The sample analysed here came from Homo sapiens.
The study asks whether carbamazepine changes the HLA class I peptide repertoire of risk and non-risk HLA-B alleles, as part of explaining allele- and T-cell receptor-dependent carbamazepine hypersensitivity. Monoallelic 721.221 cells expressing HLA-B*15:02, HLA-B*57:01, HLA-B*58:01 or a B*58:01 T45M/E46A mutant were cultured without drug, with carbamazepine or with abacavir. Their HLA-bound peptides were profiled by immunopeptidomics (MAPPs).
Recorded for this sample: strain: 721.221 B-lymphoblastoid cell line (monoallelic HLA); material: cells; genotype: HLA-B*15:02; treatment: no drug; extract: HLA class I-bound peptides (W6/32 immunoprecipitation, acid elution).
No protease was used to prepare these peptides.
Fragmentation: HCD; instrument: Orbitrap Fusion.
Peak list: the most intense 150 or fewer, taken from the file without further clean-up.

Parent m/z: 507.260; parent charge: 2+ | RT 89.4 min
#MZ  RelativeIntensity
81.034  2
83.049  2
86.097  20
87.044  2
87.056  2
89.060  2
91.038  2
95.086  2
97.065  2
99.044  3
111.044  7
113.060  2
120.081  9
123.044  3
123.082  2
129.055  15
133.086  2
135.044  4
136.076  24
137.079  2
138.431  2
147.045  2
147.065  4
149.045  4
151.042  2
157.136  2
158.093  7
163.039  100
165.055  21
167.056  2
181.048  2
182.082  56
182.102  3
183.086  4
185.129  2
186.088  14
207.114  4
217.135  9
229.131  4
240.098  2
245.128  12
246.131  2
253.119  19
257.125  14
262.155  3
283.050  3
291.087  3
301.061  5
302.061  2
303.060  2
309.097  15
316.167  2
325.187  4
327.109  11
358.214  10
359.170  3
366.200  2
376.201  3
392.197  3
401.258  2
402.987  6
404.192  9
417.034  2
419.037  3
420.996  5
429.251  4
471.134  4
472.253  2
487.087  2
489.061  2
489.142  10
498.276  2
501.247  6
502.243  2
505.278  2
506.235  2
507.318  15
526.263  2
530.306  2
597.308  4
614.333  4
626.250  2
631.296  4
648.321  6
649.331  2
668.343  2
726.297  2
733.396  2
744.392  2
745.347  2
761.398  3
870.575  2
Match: NAAFPFLAY
ID confidence: 0.99
Could also be: nothing close
Modifications: none | Elemental formula: C51H68N10O12 | Calculated mass: 1012.5018 Da | Share of listed intensity explained: 38% | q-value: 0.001 | Source protein: Transferrin receptor protein 1 (TFRC, P02786)
Fragment matches: y1 = 182.082, y2 = 253.119, y3 = 366.200, b2 = 186.088, b3 = 257.125, b4 = 404.192, b5 = 501.247, b6 = 648.321, b7 = 761.398, b3-NH3 = 240.098, a1 = 87.056, a2 = 158.093, a3 = 229.131, a4 = 376.201, AFP internal = 316.167, PFL internal = 358.214, FPF internal = 392.197, PFLA internal = 429.251, immonium L/I = 86.097, immonium F = 120.081, immonium Y = 136.076, immonium Y 13C = 137.079, y1 13C = 183.086